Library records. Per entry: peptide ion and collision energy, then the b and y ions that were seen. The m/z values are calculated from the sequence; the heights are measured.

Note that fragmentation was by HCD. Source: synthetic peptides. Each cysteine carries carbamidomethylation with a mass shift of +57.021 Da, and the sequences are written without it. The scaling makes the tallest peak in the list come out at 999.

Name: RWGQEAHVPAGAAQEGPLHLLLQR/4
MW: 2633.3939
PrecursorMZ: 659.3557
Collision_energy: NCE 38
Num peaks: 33
175.119 266 y1
303.178 87 y2
364.677 30 b6^2
390.248 85 y6^2
416.262 170 y3
433.207 750 b7^2
482.741 90 b8^2
495.316 32 y8^2
523.827 74 y9^2
528.268 75 b4
529.346 244 y4
557.649 62 y16^3
595.297 57 b11^2
630.815 62 b12^2
642.430 250 y5
652.378 40 y11^2
657.310 292 b5
666.334 32 b13^2
687.896 61 y12^2
728.347 999 b6
730.363 82 b14^2
751.926 120 y14^2
779.489 192 y6
787.444 100 y15^2
823.395 34 b16^2
835.970 198 y16^2
865.406 259 b7
964.475 195 b8
989.625 131 y8
1046.647 284 y9
1175.690 159 y10
1303.748 75 y11
1374.785 55 y12

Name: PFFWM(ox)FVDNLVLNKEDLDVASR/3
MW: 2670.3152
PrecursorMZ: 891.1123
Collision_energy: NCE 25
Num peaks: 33
175.119 117 y1
245.128 999 b2
333.188 118 y3
392.197 695 b3
432.257 279 y4
516.770 138 y9^2
547.283 83 y5
573.791 215 y10^2
578.276 174 b4
630.333 344 y11^2
660.367 156 y6
679.867 155 y12^2
725.312 165 b5
775.394 192 y7
793.431 218 y14^2
850.944 228 y15^2
900.479 298 y16^2
904.437 449 y8
948.971 65 b15^2
971.448 100 b7
974.013 543 y17^2
1006.485 113 b16^2
1032.532 115 y9
1047.530 565 y18^2
1086.475 90 b8
1120.540 109 b18^2
1140.570 691 y19^2
1146.575 289 y10
1200.518 100 b9
1214.104 601 y20^2
1259.659 232 y11
1287.639 108 y21^2
1313.602 146 b10

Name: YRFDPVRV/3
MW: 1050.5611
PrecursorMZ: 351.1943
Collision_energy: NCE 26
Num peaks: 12
118.086 30 y1
235.658 488 y4^2
274.187 295 y2
291.637 157 b4^2
320.172 300 b2
373.256 419 y3
444.756 106 y7^2
467.240 164 b3
470.309 999 y4
582.267 403 b4
585.336 34 y5
679.320 56 b5

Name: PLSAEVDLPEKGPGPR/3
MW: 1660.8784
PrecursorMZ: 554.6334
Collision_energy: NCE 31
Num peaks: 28
175.119 77 y1
211.144 346 b2
272.172 51 y2
298.176 78 b3
306.185 39 y6^2
329.193 28 y3
369.213 22 b4
419.233 290 y8^2
426.246 43 y4
475.775 257 y9^2
483.267 178 y5
498.256 63 b5
533.288 75 y10^2
582.822 217 y11^2
611.362 65 y6
618.827 29 b12^2
647.344 122 y12^2
667.354 45 b13^2
682.862 150 y13^2
712.351 130 b7
726.378 999 y14^2
740.405 58 y7
782.920 305 y15^2
825.435 58 b8
837.458 332 y8
950.542 51 y9
1065.569 93 y10
1164.637 35 y11

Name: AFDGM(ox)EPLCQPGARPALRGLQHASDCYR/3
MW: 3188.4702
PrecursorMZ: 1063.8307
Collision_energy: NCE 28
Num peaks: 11
175.119 406 y1
219.113 111 b2
334.140 69 b3
391.161 59 b4
498.213 999 y3
771.309 62 y6
822.407 313 y14^2
992.480 161 b18^2
1206.532 82 y10
1245.610 60 b23^2
1346.640 87 b25^2

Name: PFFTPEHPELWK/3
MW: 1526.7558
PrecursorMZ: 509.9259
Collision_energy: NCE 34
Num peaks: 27
147.113 394 y1
245.128 607 b2
333.192 320 y2
336.689 182 y5^2
392.197 137 b3
405.219 231 y6^2
428.703 58 b7^2
446.276 172 y3
469.740 43 y7^2
493.245 159 b4
518.267 999 y8^2
541.751 83 b9^2
568.790 350 y9^2
575.319 100 y4
598.293 33 b10^2
642.325 82 y10^2
672.372 824 y5
691.332 36 b11^2
715.859 77 y11^2
719.340 80 b6
809.430 206 y6
856.399 34 b7
938.473 63 y7
1035.526 457 y8
1136.573 101 y9
1195.578 13 b10
1283.642 12 y10

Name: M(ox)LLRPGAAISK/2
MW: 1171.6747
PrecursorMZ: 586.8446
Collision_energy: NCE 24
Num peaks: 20
147.113 356 y1
234.145 999 y2
261.127 68 b2
347.229 122 y3
374.211 53 b3
378.215 32 b7^2
413.734 219 b8^2
418.266 60 y4
456.785 35 y9^2
470.276 126 b9^2
513.792 214 b10^2
530.312 194 b4
546.325 141 y6
643.377 171 y7
755.423 58 b7
799.478 58 y8
826.460 449 b8
912.562 125 y9
939.544 796 b9
1026.576 399 b10

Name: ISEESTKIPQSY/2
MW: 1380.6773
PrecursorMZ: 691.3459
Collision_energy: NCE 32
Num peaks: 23
182.081 266 y1
201.123 211 b2
269.113 335 y2
330.166 49 b3
397.172 54 y3
444.737 6 b8^2
459.209 86 b4
493.264 8 b9^2
494.225 999 y4
546.241 26 b5
607.309 120 y5
647.288 36 b6
735.404 93 y6
775.383 486 b7
836.451 81 y7
888.467 394 b8
923.483 164 y8
985.520 24 b9
1052.526 92 y9
1113.579 65 b10
1181.568 53 y10
1200.611 12 b11
1268.600 87 y11

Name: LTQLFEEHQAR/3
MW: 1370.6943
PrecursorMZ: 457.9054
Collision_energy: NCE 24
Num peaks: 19
175.119 52 y1
215.139 470 b2
246.156 80 y2
256.140 51 y4^2
320.662 76 y5^2
343.198 129 b3
374.215 137 y3
385.183 135 y6^2
456.282 23 b4
458.717 680 y7^2
511.274 185 y4
515.259 841 y8^2
579.289 716 y9^2
629.812 999 y10^2
640.316 154 y5
732.393 2 b6
769.359 176 y6
916.427 244 y7
1029.511 93 y8